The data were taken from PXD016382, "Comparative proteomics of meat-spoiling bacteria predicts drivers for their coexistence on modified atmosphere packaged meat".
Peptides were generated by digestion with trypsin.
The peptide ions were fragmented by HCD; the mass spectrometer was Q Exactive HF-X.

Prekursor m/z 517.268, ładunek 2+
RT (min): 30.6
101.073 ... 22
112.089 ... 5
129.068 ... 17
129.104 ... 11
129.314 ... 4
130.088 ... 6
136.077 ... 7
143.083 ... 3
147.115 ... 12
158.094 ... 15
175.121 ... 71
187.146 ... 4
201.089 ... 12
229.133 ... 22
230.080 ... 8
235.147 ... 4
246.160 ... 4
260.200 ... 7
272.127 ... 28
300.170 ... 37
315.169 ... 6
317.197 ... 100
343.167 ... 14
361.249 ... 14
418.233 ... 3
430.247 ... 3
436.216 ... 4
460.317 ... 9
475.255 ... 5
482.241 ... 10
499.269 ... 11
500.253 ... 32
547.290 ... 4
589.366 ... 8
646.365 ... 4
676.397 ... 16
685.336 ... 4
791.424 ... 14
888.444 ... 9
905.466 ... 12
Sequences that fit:
1) GANDSEVTLK, 0.99
PTMs: none | Formula: C42H72N12O18 | Monoisotopic mass: 1032.5088 Da | Matched intensity: 27% | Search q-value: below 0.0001
Peak labels: 147.115 [y1+], 260.200 [y2+], 361.249 [y3+], 460.317 [y4+], 589.366 [y5+], 676.397 [y6+], 791.424 [y7+], 905.466 [y8+], 129.068 [b2+], 129.104 [y1-H2O+], 130.088 [y1-NH3+], 888.444 [y8-NH3+], 101.073 [a2+]